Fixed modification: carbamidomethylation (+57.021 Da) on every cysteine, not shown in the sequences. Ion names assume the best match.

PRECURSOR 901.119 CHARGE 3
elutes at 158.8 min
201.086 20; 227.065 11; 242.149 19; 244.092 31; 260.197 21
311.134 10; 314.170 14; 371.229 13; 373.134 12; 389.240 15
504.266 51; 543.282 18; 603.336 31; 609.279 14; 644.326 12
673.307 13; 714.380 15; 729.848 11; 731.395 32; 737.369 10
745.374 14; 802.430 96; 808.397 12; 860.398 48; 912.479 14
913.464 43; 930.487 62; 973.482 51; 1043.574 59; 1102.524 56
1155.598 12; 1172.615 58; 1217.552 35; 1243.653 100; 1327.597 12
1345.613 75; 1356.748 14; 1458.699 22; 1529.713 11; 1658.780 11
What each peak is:
260.20 → y2 +LK
389.24 → y3 +E
504.27 → y4 +D
603.34 → y5 +V
731.40 → y6 +Q
802.43 → y7 +A
930.49 → y8 +Q
1043.57 → y9 +L
1172.62 → y10 +E
1243.65 → y11 +A
1356.75 → y12 +I
543.28 → b5
644.33 → b6 +T
745.37 → b7 +T
860.40 → b8 +D
973.48 → b9 +L
1102.52 → b10 +Q[Deamidated]
1217.55 → b11 +D
609.28 → b11^2
1345.61 → b12 +Q
673.31 → b12^2
1458.70 → b13 +I
729.85 → b13^2
1658.78 → b15 +AE
371.23 → y3-H2O
912.48 → y8-H2O
913.46 → y8-NH3
1155.60 → y10-NH3
1327.60 → b12-H2O
201.09 → AE internal
242.15 → QI internal
244.09 → DQ internal
314.17 → IAE internal
373.13 → Q[Deamidated]DQ internal
Top hit: KLDGETTDLQ[Deamidated]DQIAELQAQVDELK
Confidence: high
Mods: deamidation on Q10 | Formula: C114H189N29O46 | Matched intensity: 94% | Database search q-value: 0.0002 | From protein: Myosin-10 (Myh10, Q61879) | Position in protein: 1059-1082 | Organism: Mus musculus | Neutral mass: 2700.335 Da | Residues the ladder does not order: K1-E5, L23-K24

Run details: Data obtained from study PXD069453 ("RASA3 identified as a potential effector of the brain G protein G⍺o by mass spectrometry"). The sample was taken from Mus musculus. Experimental condition: material: whole brain lysate immunoprecipitate; treatment: anti-Gαo IP, GTPγS; dose: 100 µM nucleotide; extract: gel plug in-gel tryptic digest. Digestion was done with trypsin. Fragmentation by HCD; spectra measured on Q Exactive Plus.